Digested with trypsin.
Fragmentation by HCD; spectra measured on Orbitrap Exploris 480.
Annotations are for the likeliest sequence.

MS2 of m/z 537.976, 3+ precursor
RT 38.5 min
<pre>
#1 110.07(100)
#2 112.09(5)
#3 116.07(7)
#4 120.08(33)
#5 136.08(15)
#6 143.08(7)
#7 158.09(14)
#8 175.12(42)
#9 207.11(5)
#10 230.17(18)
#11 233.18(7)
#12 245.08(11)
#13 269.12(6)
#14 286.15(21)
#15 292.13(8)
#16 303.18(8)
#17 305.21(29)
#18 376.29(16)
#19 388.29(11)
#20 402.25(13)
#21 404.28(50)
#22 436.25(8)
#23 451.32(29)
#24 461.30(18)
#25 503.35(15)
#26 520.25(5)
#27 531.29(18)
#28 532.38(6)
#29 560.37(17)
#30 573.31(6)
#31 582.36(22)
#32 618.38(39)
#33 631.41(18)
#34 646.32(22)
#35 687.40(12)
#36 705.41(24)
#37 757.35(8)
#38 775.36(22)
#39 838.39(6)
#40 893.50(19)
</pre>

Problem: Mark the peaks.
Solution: y1 at 451.32, y2 at 582.36, b1 at 404.28, b2 at 461.30, b3 at 560.37, b4 at 631.41, b6 at 893.50, a1 at 376.29, a3 at 532.38, immonium H at 110.07, immonium F at 120.08, tag ion at 305.21

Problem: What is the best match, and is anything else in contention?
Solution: (tmtpro)-VGVAFDHMK(tmtpro)
Confidence: 0.99
Other candidates: none in contention